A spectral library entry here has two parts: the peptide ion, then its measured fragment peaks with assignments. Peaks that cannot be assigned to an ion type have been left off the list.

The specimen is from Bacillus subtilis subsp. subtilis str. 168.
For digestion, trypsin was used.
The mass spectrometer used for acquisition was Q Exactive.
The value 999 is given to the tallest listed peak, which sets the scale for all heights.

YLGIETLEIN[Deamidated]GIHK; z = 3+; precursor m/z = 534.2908
102.0554 122 imm. E
110.0717 123 imm. H
129.1023 79 y1-H2O
130.0869 60 y1-NH3
136.0758 999 imm. Y
143.1181 309 LG-CO internal
147.1132 104 y1
171.1128 155 LG internal
187.1442 62 TL-CO internal
197.1286 25 TL-H2O internal
201.1237 59 IN[Deamidated]-CO internal
203.1031 16 ET-CO internal
213.0869 42 ET-H2O internal
215.1392 84 TL internal
229.1169 19 IN[Deamidated] internal
231.0972 22 ET internal
243.1333 47 IE internal
249.1598 451 a2
266.1610 59 y2-H2O
277.1545 103 b2
284.1709 114 y2
300.1561 97 GIE internal
326.1720 33 IET-H2O internal
334.1745 36 b3
344.1782 11 IET internal
401.2019 24 GIET internal
413.2399 22 LGIE internal
423.1961 40 N[Deamidated]GIH internal
454.2756 94 y4
504.2733 10 y9-H2O^2
569.3041 258 y5
659.3383 16 b6-H2O
677.3439 13 b6
682.3879 136 y6
793.4172 49 y7-H2O
811.4285 134 y7
924.5128 33 y8
1025.5549 35 y9
1154.6021 25 y10
How sure: almost certain, 99%

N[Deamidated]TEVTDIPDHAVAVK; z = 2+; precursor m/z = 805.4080
102.0554 104 imm. E
110.0715 41 imm. H
129.1029 270 y1-H2O
130.0865 88 y1-NH3
147.1125 170 y1
173.1285 39 VT-CO internal
183.1124 35 VT-H2O internal
189.0869 140 a2
199.0716 337 b2-H2O
201.1239 171 VT internal
211.1086 39 EV-H2O internal
217.0827 240 b2
229.1187 66 EV internal
231.0966 38 TE internal
246.1819 70 y2
316.1501 33 VTD internal
317.2182 119 y3
318.1298 36 a3
328.1136 702 b3-H2O
330.1665 78 TEV internal
346.1245 642 b3
416.2875 45 y4
417.1981 90 a4
421.1833 59 PDHA internal
427.1826 129 b4-H2O
445.1930 345 b4
475.2743 38 y9^2
520.2499 90 PDHAV internal
528.2302 27 b5-H2O
546.2424 83 b5
583.3157 31 y11^2
591.2881 188 PDHAVA internal
624.3848 167 y6
643.2573 72 b6-H2O
661.2729 152 b6
836.4653 999 y8
949.5467 244 y9
1064.5667 209 y10
1165.6241 731 y11
1264.6803 95 y12
How sure: almost certain, 99%

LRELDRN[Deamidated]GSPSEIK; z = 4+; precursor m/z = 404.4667
129.1024 999 y1-H2O
130.0866 552 y1-NH3
147.1129 798 y1
260.1966 534 y2
314.1337 176 PSE internal
371.2293 267 y3-H2O
392.2304 119 b6^2
449.7393 285 b7^2
476.2729 409 y4
512.7572 221 b9-H2O^2
573.3212 107 y5
955.4994 241 b8
1042.5302 677 b9
How sure: highly likely, 95%